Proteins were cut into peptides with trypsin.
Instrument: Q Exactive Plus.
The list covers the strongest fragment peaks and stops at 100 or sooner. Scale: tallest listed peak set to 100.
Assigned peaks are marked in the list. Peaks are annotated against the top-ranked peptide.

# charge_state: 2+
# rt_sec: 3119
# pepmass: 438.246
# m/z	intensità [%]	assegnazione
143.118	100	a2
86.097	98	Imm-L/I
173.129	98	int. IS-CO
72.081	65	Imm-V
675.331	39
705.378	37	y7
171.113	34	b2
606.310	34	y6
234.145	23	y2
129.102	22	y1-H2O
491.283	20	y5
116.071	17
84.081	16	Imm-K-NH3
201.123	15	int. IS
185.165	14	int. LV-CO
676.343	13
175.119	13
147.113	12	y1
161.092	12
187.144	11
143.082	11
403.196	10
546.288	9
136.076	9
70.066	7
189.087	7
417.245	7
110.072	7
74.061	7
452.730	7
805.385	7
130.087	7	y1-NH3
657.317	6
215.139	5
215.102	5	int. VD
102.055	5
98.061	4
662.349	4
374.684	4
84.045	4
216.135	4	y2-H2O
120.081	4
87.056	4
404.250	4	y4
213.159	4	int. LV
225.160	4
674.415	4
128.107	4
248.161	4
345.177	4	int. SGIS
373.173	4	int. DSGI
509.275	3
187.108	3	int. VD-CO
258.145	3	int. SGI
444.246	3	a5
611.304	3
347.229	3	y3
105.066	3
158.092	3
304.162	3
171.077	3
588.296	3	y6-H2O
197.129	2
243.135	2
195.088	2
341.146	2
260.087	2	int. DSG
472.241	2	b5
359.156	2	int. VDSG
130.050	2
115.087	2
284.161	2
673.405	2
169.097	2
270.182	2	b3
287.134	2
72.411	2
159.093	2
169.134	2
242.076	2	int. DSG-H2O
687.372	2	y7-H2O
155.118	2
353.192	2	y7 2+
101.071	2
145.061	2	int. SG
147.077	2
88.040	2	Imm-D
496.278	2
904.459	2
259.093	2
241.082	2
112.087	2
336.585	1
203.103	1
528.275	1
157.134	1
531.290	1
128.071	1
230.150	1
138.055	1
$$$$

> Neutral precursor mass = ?
The neutral mass is 874.477 Da, from (m/z − 1.00728) × 2.

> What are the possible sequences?
GLVDSGISK (confidence 99%)

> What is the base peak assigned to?
For m/z 143.118, the assignment is a2: the first 2 residues (GL), charge 1+, minus CO.

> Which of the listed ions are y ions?
y1, y2, y3, y4, y5, y6 and y7.

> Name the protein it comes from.
1-aminocyclopropane-1-carboxylate oxidase homolog 2 (At1g06640, Q9C5K7), residues 28 to 36 (shared; other genes: 1).

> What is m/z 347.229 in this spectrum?
The peak at m/z 347.229 is the ion y3, which here means the last 3 residues (ISK), charge 1+.